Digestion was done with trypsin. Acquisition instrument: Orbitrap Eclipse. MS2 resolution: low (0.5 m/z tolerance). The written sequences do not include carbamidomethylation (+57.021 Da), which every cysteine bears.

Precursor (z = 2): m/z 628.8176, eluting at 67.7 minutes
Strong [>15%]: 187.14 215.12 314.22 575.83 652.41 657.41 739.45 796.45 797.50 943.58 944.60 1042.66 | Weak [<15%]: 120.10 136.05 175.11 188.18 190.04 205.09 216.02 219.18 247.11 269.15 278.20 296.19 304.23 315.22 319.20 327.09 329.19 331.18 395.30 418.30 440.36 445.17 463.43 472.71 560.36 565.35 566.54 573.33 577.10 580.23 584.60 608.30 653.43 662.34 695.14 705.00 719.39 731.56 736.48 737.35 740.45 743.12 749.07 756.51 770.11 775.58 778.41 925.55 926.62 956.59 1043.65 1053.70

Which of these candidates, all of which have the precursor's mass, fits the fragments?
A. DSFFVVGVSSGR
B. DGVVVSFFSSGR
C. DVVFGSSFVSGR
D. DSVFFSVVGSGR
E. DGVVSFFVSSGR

Best fit: C
Matched ions (b and y): 4 for A, 2 for B, 13 for C, 3 for D and 4 for E.

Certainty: firm
Interpreted peaks: 120.10 is F immonium | 175.11 is y(1) | 187.14 is a(2) | 215.12 is b(2) | 296.19 is b(3)-H2O | 314.22 is b(3) | 319.20 is y(3) | 418.30 is y(4) | 565.35 is y(5) | 566.54 is y(5) iso1 | 652.41 is y(6) | 653.43 is y(6) iso1 | 739.45 is y(7) | 740.45 is y(7) iso1 | 778.41 is y(8)-H2O | 796.45 is y(8) | 797.50 is y(8) iso1 | 925.55 is y(9)-H2O | 926.62 is y(9)-H2O iso1 | 943.58 is y(9) | 944.60 is y(9) iso1 | 1042.66 is y(10) | 1043.65 is y(10) iso1